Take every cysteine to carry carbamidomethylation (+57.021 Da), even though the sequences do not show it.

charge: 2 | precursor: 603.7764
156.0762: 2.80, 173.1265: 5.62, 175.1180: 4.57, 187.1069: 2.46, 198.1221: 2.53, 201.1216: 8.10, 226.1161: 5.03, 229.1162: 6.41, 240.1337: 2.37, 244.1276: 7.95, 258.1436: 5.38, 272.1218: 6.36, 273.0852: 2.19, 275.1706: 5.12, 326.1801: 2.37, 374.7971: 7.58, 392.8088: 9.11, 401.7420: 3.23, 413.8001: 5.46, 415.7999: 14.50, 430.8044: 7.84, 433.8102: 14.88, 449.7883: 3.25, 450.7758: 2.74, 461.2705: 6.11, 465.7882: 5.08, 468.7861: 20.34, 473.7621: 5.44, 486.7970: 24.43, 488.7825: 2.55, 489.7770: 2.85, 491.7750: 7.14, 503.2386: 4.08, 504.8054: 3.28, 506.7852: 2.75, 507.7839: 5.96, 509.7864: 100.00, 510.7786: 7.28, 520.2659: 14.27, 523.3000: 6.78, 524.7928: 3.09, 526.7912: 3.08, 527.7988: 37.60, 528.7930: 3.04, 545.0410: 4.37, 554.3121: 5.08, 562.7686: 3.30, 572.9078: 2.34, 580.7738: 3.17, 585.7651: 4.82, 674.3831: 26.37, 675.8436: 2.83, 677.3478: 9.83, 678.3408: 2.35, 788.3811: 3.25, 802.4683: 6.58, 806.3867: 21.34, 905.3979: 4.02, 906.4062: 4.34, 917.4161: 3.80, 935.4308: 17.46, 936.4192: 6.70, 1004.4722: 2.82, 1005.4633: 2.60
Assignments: y2 275.17, y4 461.27, y6 677.35, y7 806.39, y8 935.43, b3 272.12, y2-NH3 258.14, y7-H2O 788.38, y8-H2O 917.42, a3 244.13
Leading candidate: GDVEESESVQK
ID confidence: firm, 99%
Mods: none; Molecular formula: C48H79N13O23; Theoretical neutral mass: 1205.5412 Da; Bond coverage: 5 of 10; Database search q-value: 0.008; Measured neutral mass: 1205.538 Da; Order not shown by the fragments: G1-V3, S6-E7, S8-V9, Q10-K11

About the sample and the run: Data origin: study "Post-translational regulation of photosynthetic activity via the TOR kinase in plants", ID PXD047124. Sample origin: Nicotiana benthamiana. Conditions of this sample: material: leaf; treatment: AZD-8055 (TOR inhibitor); dose: 10 µM. Peptides were produced with trypsin as the protease. MS instrument: Q Exactive | fragmentation: HCD.